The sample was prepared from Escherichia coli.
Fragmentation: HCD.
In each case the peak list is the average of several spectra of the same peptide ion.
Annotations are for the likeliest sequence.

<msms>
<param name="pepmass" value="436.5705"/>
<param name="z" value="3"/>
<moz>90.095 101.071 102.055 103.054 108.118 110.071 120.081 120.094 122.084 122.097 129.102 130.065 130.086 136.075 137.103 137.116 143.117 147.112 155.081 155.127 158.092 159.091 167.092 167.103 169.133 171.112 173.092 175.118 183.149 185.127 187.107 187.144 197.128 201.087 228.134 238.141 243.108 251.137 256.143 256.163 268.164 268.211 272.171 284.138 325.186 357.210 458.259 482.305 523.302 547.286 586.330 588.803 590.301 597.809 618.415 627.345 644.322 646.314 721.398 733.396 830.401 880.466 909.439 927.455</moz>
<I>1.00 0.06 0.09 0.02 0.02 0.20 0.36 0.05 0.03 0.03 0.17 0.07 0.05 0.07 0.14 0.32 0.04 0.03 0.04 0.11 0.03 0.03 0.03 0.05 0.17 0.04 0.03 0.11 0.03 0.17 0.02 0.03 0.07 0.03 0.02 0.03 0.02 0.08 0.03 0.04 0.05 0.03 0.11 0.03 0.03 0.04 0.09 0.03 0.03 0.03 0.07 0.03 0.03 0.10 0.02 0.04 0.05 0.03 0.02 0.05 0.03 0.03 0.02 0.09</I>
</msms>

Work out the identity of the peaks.
185.127,y1
256.163,y2
357.210,y3
458.259,y4
644.322,y6
830.401,y7
927.455,y8
547.286,y9++
597.809,y10++
721.398,b6
909.439,y8-H2O
588.803,y10-H2O++
197.128,b2-H2O
187.144,a2
102.055,imm E
159.091,imm W

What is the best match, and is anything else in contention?
LTR(+10.01)PWGETTAR(+10.01) (secure, 99%)

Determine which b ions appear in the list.
b6.